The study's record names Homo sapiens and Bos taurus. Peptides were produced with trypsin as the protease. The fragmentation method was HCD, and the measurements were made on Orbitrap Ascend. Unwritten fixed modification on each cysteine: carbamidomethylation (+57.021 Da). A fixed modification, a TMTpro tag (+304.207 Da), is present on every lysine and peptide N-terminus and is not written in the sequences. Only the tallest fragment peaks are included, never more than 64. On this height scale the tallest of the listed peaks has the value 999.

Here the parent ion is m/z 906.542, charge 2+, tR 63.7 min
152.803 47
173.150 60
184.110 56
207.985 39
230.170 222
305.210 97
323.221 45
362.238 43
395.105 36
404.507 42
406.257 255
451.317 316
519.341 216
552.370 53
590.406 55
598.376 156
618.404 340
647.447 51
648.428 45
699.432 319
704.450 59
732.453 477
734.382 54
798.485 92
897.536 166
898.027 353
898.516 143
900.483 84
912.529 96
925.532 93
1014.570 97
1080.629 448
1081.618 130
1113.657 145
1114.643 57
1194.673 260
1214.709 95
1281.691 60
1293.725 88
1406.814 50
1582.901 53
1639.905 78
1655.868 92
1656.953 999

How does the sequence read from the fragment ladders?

The precursor sits at m/z 906.542 with charge 2+, so the neutral mass is 1811.069 Da.

The y series goes from the C-terminus, and its starting value is water plus a proton (19.018):
y1 451.317: +432.299 = K(+304.21)
y2 598.376: +147.059 = F
y3 699.432: +101.056 = T
y4 798.485: +99.053 = V
y5 912.529: +114.044 = N
y7 1080.629: +168.100 = possibly A + P (order not shown)
y8 1194.673: +114.044 = N
y9 1293.725: +99.052 = V
y10 1406.814: +113.089 = L/I
Last y ion to whole peptide (MH+): 405.26 = T with the terminal +304.21

b series (read from the N-terminus; start 1.007, a proton):
b1 406.257: +405.250 = T with the terminal +304.21
b2 519.341: +113.084 = L/I
b3 618.404: +99.063 = V
b4 732.453: +114.049 = N
b(n) 1014.570: +282.117 = an unread stretch
b(n) 1113.657: +99.087 = V
b(n) 1214.709: +101.052 = T
Last b ion to MH+ minus water: 579.36 = possibly F + K(+304.21), or K(+304.21) + M(+15.99) (order not shown)

Reading, N- to C-terminus: TLVN[168.100 Da]NVTFK (unresolved stretches are given as masses). L stands for leucine or isoleucine, which have the same mass.

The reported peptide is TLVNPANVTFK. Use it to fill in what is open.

168.100: PA, 168.090 by calculation
Its calculated mass is 1811.080 Da, and the precursor gives 1811.069.

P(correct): 99%
Fragment ions:
451.317  y(1)
598.376  y(2)
699.432  y(3)
798.485  y(4)
912.529  y(5)
1080.629  y(7)
1194.673  y(8)
1293.725  y(9)
1406.814  y(10)
406.257  b(1)
519.341  b(2)
618.404  b(3)
732.453  b(4)
1014.570  b(7)
1113.657  b(8)
1214.709  b(9)
590.406  a(3)
897.536  precursor-H2O++
898.027  precursor-NH3++
305.210  cleaved tag